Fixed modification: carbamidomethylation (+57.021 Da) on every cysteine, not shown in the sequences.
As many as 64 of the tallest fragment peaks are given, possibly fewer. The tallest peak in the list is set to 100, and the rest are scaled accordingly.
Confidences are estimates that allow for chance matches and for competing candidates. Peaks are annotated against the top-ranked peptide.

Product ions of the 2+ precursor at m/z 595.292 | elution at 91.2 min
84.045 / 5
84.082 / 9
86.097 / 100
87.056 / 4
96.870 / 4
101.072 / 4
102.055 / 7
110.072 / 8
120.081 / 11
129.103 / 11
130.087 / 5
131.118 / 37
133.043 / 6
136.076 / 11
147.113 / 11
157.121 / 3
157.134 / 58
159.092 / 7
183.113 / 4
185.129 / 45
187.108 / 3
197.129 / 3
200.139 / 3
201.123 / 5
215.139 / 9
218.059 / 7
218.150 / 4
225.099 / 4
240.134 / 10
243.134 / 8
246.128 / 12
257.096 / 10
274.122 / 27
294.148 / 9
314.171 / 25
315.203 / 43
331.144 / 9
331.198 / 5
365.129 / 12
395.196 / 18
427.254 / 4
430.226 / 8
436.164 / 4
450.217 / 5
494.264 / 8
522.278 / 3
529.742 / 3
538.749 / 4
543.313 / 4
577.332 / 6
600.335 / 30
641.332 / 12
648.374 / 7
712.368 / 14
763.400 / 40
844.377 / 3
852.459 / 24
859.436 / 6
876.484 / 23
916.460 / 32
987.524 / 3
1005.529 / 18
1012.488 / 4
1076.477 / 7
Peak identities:
y1	147.11
y2	294.15
y3	395.20
y4	494.26
y5	641.33
y6	712.37
y7	859.44
y7^2	430.23
y8	916.46
y9^2	538.75
b2	274.12
b3	331.14
y1-H2O	129.10
y1-NH3	130.09
y3-CH4SO	331.20
y5-CH4SO	577.33
y6-CH4SO	648.37
y8-CH4SO	852.46
y8-NH3^2	450.22
y9-CH4SO	1012.49
y9-H2O^2	529.74
a2	246.13
CGF internal	365.13
CGFA internal	436.16
Imm-K-NH3	84.08
Imm-L/I	86.10
Imm-F	120.08
Imm-C(cam)	133.04
Candidate: LCGFAFVTM[Oxidation]K (0.99)
Modified residues: oxidation on M9
Formula: C54H84N12O14S2
Share of listed intensity explained: 45%
From protein: Nucleolar protein 4 (NOP4, P37838)
Observed mass: 1188.569 Da
Residues whose order the peaks leave open: none

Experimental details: This sample is of Saccharomyces cerevisiae origin. Recorded for this sample: treatment: anti-FLAG pull-down (bait Xrn1-FLAG); extract: SDS-PAGE in-gel tryptic digest. The peptides result from digestion with trypsin. MS/MS on Q Exactive, fragmentation by HCD.